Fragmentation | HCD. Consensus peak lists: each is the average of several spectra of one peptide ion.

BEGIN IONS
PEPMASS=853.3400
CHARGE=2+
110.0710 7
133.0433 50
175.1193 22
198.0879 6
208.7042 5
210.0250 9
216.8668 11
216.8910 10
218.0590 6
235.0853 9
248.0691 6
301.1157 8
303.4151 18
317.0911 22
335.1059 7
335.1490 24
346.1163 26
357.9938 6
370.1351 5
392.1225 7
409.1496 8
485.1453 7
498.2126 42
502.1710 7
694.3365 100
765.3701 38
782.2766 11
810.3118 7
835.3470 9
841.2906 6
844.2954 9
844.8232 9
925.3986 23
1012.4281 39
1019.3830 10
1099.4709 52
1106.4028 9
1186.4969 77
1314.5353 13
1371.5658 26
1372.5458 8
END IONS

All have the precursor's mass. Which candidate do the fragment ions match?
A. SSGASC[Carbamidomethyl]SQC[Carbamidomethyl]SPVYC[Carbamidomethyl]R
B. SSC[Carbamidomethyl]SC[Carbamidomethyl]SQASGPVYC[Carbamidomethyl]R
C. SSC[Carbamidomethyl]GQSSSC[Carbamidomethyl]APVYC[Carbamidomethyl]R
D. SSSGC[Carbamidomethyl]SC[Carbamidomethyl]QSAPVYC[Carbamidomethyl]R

Answer: C
Series b and y, matched ions: 5 for A, 6 for B, 12 for C and 6 for D.

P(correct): 0.99
Peak assignments: y1 +R at 175.12; y2 +C[Carbamidomethyl] at 335.15; y3 +Y at 498.21; y5 +PV at 694.34; y6 +A at 765.37; y7 +C[Carbamidomethyl] at 925.40; y8 +S at 1012.43; y9 +S at 1099.47; y10 +S at 1186.50; y11 +Q at 1314.54; b3 +SSC[Carbamidomethyl] at 335.11; b4 +G at 392.12; b3-H2O at 317.09; b5-H2O at 502.17; parent-NH3++ at 844.82; internal C[Carbamidomethyl]G at 218.06; internal SC[Carbamidomethyl] at 248.07; internal C[Carbamidomethyl]GQ at 346.12; immonium C(cam) at 133.04